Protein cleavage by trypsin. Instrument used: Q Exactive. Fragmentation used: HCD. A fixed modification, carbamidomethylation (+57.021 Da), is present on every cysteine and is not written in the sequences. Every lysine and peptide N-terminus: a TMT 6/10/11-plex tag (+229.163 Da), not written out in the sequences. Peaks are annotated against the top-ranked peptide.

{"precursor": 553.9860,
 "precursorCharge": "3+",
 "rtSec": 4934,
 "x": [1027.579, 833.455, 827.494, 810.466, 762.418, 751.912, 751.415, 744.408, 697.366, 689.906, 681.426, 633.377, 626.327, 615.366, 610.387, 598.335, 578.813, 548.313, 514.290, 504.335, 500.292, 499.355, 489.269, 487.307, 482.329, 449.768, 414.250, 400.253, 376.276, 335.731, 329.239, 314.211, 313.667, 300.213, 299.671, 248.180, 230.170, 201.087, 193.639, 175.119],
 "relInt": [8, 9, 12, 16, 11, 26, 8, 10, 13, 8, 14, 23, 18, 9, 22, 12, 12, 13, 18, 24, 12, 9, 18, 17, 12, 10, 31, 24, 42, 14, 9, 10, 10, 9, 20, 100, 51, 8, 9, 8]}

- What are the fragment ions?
  193.639 b1^2+; 201.087 int. AE; 230.170 cleaved tag; 314.211 b3^2+; 376.276 y1; 414.250 b5^2+; 449.768 b6^2+; 482.329 b2-NH3; 487.307 y2-NH3; 499.355 b2; 504.335 y2; 514.290 b7^2+; 548.313 precursor-NH3^3+; 578.813 b8^2+; 610.387 b3-NH3; 615.366 y3-H2O; 633.377 y3; 681.426 b4-NH3; 744.408 y4-H2O; 762.418 y4; 810.466 b5-NH3; 827.494 b5; 833.455 y5; 1027.579 b7

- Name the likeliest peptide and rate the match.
  RLQAEAEEQK
Chance of being right: 99%

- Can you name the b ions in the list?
  b1, b2, b3, b5, b6, b7 and b8.

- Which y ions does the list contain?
  y1, y2, y3, y4 and y5.

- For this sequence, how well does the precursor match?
  The error is +0.3 ppm, given a calculated m/z of 553.9859.